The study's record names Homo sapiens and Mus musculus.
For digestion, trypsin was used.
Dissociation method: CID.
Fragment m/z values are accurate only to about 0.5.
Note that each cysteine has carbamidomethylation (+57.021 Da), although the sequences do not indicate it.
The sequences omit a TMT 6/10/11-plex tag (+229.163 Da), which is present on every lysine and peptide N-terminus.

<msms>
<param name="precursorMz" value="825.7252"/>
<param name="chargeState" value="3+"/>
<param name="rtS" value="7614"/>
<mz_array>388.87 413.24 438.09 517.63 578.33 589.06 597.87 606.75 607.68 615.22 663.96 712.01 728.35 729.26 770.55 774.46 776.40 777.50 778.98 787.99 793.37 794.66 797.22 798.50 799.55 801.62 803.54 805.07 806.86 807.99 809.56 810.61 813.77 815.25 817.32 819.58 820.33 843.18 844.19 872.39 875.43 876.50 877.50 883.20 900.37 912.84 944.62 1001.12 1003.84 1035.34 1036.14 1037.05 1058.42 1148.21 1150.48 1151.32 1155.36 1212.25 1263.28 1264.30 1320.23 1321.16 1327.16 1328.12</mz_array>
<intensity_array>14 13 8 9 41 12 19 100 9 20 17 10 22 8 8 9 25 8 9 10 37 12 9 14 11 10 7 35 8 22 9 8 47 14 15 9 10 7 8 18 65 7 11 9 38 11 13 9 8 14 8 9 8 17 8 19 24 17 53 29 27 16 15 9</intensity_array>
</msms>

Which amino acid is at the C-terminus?
That is arginine (R).

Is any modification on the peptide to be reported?
No.

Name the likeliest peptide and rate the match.
CICLVCLDGPGTGDLSDTHR
Chance of being right: 99%
Could also be: none close

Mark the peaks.
413.24 = y3 | 615.22 = y5 | 728.35 = y6 | 843.18 = y7 | 900.37 = y8 | 1001.12 = y9 | 1058.42 = y10 | 1155.36 = y11 | 578.33 = y11(2+) | 1212.25 = y12 | 606.75 = y12(2+) | 776.40 = b4 | 875.43 = b5 | 438.09 = b5(2+) | 1035.34 = b6 | 1263.28 = b8 | 1151.32 = b19(2+) | 883.20 = y8-17 | 819.58 = prec-18(3+) | 729.26 = y6+i | 777.50 = b4+i | 876.50 = b5+i | 1036.14 = b6+i | 1264.30 = b8+i

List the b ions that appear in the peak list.
b4, b5, b6, b8 and b19.

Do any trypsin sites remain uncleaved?
Zero.

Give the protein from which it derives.
Choline O-acetyltransferase (Chat, Q03059, Mus musculus), residues 277 to 296.